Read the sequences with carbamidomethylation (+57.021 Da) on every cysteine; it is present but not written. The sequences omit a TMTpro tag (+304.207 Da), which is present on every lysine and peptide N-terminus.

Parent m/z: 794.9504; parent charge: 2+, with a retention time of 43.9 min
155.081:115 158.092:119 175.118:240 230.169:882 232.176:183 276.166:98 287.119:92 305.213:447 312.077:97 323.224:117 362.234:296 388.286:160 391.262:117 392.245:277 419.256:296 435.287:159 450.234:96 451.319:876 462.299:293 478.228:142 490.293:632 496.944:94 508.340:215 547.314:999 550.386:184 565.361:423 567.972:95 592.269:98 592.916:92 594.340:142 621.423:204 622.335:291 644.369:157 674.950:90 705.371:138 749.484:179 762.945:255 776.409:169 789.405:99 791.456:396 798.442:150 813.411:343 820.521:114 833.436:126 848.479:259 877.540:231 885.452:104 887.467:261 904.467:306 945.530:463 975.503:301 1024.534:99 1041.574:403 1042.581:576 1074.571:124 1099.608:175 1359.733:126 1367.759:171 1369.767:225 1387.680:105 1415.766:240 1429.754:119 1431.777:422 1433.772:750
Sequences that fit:
#1 GGAGPPGPEGGK (firm)
Modified residues: only the fixed ones
Molecular formula: C57[13C]14H115N15[15N]4O21
Monoisotopic mass: 1587.8866 Da
Explained intensity: 43%
Bond coverage: 10 of 11
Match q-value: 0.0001
Protein: Collagen alpha-1(III) chain (Col3a1, P08121)
Organism: Mus musculus
Precursor neutral mass: 1587.886 Da
Order not shown by the fragments: P8-E9
Peak identities: 451.32 is y_1 +K, 508.34 is y_2 +G, 565.36 is y_3 +G, 791.46 is y_5 +PE, 848.48 is y_6 +G, 945.53 is y_7 +P, 1042.58 is y_8 +P, 1099.61 is y_9 +G, 362.23 is b_1 +G, 419.26 is b_2 +G, 490.29 is b_3 +A, 547.31 is b_4 +G, 644.37 is b_5 +P, 798.44 is b_7 +PG, 1024.53 is b_9 +PE, 391.26 is a_2, 462.30 is a_3, 478.23 is int PPGPE, 305.21 is cleaved tag

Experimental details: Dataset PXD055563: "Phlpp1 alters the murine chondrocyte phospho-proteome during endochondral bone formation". The sample is from Mus musculus. Enzyme used for proteolysis: trypsin. Which instrument? Orbitrap Fusion Lumos.